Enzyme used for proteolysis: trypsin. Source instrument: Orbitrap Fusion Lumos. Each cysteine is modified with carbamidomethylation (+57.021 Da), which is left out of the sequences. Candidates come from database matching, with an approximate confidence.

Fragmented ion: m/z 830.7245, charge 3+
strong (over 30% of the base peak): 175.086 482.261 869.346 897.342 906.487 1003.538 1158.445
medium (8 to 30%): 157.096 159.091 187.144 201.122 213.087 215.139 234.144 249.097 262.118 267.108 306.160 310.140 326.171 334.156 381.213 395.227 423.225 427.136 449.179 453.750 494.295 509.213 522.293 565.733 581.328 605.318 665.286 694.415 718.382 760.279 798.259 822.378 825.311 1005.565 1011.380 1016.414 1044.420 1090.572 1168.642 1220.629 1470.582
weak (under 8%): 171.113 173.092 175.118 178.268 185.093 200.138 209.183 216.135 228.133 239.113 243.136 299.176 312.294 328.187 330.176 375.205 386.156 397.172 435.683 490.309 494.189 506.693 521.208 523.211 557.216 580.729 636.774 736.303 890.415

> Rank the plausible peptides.
  FWCHEHFNLESPPDIVTFSK (confidence 99%)

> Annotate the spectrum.
234.144 y2 | 381.213 y3 | 482.261 y4 | 581.328 y5 | 694.415 y6 | 906.487 y8 | 453.750 y8++ | 1003.538 y9 | 1090.572 y10 | 334.156 b2 | 494.189 b3 | 760.279 b5 | 897.342 b6 | 449.179 b6++ | 1044.420 b7 | 1158.445 b8 | 216.135 y2-H2O | 1470.582 b11-NH3 | 306.160 a2 | 869.346 a6 | 1016.414 a7 | 157.096 SP-CO internal | 185.093 SP internal | 200.138 NL-CO internal | 201.122 VT internal | 213.087 PD internal | 215.139 LE-CO internal | 228.133 NL internal | 239.113 HE-CO internal | 243.136 LE internal | 249.097 HE-H2O internal | 262.118 FN internal | 267.108 HE internal | 310.140 PPD internal | 326.171 PDI internal | 328.187 DIV internal | 375.205 FNL internal | 397.172 SPPD internal | 423.225 PPDI internal | 427.136 CHE internal | 522.293 PPDIV internal | 159.091 imm W

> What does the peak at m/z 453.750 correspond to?
The signal at m/z 453.750 corresponds to y8++, namely the last 8 residues (PDIVTFSK), charge 2+.